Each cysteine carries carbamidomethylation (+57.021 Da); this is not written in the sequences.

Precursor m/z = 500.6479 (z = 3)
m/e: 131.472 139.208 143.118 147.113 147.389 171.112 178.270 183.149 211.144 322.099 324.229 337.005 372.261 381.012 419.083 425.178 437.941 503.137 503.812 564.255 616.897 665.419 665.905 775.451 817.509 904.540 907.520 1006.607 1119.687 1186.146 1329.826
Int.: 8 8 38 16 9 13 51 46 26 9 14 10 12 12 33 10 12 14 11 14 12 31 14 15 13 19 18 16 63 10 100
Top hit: GIPILVGLLDHPKK (confidence 99%)
Elemental formula: C71H122N18O17
Calculated mass: 1498.9235 Da
Error: -1.1 ppm
Explained intensity: 59%
Bond coverage: 6 of 13
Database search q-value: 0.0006
Observed mass: 1498.922 Da
Stretches of unproven order: G1-I2, V6-H11, P12-K13
Labelled peaks:
- 143.118: a2
- 147.113: y1
- 171.112: b2
- 183.149: IP-CO internal
- 211.144: IP internal
- 324.229: IPI internal
- 372.261: y3
- 503.812: y9²⁺
- 616.897: y11²⁺
- 665.419: y12²⁺
- 1006.607: y9
- 1119.687: y10
- 1329.826: y12

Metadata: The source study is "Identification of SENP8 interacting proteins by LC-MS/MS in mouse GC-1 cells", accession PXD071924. The biological source of the sample is Mus musculus. Recorded for this sample: strain: GC-1 spermatogonial cell line; material: cell lysate; genotype: Flag-SENP8 overexpression; extract: anti-Flag immunoprecipitation, in-gel digest. The sample was digested using trypsin. MS instrument: Orbitrap Fusion Lumos. The peak lists were processed by MaxQuant, which moves fragments of known charge to their 1+ m/z.